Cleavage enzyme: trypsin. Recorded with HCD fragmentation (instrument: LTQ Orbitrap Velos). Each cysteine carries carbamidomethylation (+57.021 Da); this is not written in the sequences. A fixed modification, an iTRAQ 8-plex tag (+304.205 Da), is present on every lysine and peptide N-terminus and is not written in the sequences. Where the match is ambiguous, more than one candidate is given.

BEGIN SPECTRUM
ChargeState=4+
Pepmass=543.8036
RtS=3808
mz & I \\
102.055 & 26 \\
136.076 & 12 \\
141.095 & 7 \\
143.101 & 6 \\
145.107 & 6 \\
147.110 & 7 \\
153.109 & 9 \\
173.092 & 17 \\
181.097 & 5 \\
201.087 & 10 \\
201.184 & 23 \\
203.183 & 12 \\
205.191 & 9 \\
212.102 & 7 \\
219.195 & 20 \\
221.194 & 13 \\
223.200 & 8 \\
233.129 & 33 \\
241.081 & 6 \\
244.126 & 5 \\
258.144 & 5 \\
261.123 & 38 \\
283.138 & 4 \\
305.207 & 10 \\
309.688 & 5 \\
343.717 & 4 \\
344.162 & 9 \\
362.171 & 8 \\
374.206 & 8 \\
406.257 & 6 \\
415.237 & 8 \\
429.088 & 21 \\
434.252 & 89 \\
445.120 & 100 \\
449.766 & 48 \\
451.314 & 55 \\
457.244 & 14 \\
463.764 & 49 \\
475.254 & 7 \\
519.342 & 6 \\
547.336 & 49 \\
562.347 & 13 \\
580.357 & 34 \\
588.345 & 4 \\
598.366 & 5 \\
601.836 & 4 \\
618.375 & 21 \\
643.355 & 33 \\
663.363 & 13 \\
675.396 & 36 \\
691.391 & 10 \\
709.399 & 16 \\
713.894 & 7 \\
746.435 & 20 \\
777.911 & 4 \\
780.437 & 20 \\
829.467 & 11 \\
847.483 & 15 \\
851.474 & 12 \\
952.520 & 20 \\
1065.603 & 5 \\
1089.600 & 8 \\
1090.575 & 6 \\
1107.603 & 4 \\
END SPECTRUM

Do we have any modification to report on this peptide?
None to report.

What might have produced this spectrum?
EIAGATPYITAAEEK, 0.99

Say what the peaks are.
immonium E = 102.055, immonium Y = 136.076, int. AT = 173.092, int. AE = 201.087, int. PY-28 = 233.129, int. TAA = 244.126, int. PY = 261.123, whole tag = 305.207, int. TPY-18 = 344.162, int. TPY = 362.171, int. PYI = 374.206, a(1) = 406.257, b(1) = 434.252, y(1) = 451.314, int. TPYI = 475.254, a(2) = 519.342, b(2) = 547.336, y(2)-18 = 562.347, y(2) = 580.357, b(3) = 618.375, y(9)^2 = 663.363, b(4) = 675.396, y(3)-18 = 691.391, y(3) = 709.399, y(10)^2 = 713.894, b(5) = 746.435, y(12)^2 = 777.911, y(4) = 780.437, b(6)-18 = 829.467, b(6) = 847.483, y(5) = 851.474, y(6) = 952.520, y(7) = 1065.603, b(8) = 1107.603

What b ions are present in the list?
b1, b2, b3, b4, b5, b6 and b8.

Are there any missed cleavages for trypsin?
The peptide contains none.

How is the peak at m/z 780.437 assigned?
The signal at m/z 780.437 corresponds to y(4), namely the last 4 residues (AEEK), charge 1+.